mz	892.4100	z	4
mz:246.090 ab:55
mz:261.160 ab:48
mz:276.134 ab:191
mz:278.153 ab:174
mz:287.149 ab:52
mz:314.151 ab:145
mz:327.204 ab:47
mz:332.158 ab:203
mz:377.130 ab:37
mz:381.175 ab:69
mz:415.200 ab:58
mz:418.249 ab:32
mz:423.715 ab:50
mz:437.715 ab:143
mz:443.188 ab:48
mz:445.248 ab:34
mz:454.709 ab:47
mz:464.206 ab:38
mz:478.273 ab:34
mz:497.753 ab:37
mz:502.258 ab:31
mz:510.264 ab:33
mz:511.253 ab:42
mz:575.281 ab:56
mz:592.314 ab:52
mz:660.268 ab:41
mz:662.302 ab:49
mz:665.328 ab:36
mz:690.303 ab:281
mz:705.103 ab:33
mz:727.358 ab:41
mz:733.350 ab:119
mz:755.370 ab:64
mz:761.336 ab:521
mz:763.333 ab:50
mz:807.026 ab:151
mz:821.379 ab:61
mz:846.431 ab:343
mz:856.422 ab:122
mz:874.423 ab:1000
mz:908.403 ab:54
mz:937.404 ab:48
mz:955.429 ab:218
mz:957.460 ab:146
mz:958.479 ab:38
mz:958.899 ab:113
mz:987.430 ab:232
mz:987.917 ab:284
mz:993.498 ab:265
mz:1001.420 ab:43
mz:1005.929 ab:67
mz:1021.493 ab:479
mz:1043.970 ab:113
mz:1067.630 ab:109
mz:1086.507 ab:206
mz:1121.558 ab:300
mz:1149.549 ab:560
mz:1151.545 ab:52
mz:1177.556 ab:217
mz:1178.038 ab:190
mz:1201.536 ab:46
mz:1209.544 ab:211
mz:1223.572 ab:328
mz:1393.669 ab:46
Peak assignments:
mz,ion
278.153,y2
478.273,y4
592.314,y5
755.370,y6
856.422,y7
957.460,y8
1086.507,y9
1223.572,y10
1393.669,y12
958.899,y16(2+)
987.430,y17(2+)
1043.970,y18(2+)
1209.544,y21(2+)
464.206,b3
690.303,b5
761.336,b6
381.175,b6(2+)
874.423,b7
437.715,b7(2+)
1021.493,b8
511.253,b8(2+)
1149.549,b9
575.281,b9(2+)
287.149,b2-17
955.429,b16-17(2+)
733.350,a6
846.431,a7
993.498,a8
1121.558,a9
261.160,internal LF
276.134,internal FQ
314.151,internal PSF-18
332.158,internal PSF
445.248,internal PSFL
Best hit: FRC(cam)PEALFQPSFLGM(ox)ESC(cam)GIHETTYNSIMK (99%)
PTMs: carbamidomethylation on C3, oxidation on M15 and carbamidomethylation on C18; Formula: C156H236N40O48S4; Monoisotopic mass: 3565.6139 Da; Precursor error: -0.8 ppm; Matched intensity: 77%; Bond coverage: 18 of 29; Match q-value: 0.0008; Organism: Salmo salar; Neutral mass: 3565.611 Da

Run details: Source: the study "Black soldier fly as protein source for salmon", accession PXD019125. The sample analysed here came from Salmo salar. Protein digestion was performed with trypsin. Note that the data were acquired on Q Exactive with HCD fragmentation.